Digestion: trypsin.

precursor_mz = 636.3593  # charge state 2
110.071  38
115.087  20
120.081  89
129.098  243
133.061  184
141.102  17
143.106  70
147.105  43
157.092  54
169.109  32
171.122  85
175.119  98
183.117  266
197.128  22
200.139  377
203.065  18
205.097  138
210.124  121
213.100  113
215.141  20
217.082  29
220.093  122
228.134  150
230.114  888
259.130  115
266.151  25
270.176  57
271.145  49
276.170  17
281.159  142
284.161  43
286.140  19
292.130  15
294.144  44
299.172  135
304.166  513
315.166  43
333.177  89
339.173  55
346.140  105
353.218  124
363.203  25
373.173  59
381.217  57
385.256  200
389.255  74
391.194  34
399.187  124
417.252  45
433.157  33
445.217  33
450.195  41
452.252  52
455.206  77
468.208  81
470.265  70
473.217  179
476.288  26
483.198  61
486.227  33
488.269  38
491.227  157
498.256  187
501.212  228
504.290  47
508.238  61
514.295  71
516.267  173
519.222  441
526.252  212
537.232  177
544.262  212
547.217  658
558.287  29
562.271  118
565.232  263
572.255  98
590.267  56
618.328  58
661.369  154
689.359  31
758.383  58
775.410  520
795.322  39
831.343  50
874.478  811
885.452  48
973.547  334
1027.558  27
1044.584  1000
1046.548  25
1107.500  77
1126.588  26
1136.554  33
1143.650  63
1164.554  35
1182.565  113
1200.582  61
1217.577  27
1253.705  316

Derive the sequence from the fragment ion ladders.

The neutral mass of the precursor (m/z 636.3593, 2+) is 1270.704 Da.

Stepping through the y ions from the C-terminus, beginning from water plus a proton (19.018):
y1 175.119: +156.101 = R
y3 385.256: +210.137 = possibly L/I + P (order not shown)
y4 514.295: +129.039 = E
y5 661.369: +147.074 = F
y6 775.410: +114.041 = N
y7 874.478: +99.068 = V
y8 973.547: +99.069 = V
y9 1044.584: +71.037 = A
y10 1143.650: +99.066 = V
Mass difference, last y ion to MH+: 128.06 = Q

With a proton (1.007) as the starting point, the b ladder from the N-terminus reads:
b2 228.134: +227.127 = possibly A + R, or L/I + N, or Q + V (order not shown)
b3 299.172: +71.038 = A

That gives QVAVVNFE{210.137}R; these steps do not settle the rest.

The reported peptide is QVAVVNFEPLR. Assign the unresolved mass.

210.137 Da is PL, whose residues add up to 210.137.
The whole peptide comes to 1270.703 Da, against 1270.704 measured.

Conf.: very high
Explained peaks: 120.081: immonium F, 175.119: y1, 200.139: a2, 210.124: b2-H2O, 228.134: b2, 281.159: b3-H2O, 299.172: b3, 381.217: b4-NH3, 385.256: y3, 514.295: y4, 661.369: y5, 758.383: y6-NH3, 775.410: y6, 874.478: y7, 973.547: y8, 1027.558: y9-NH3, 1044.584: y9, 1143.650: y10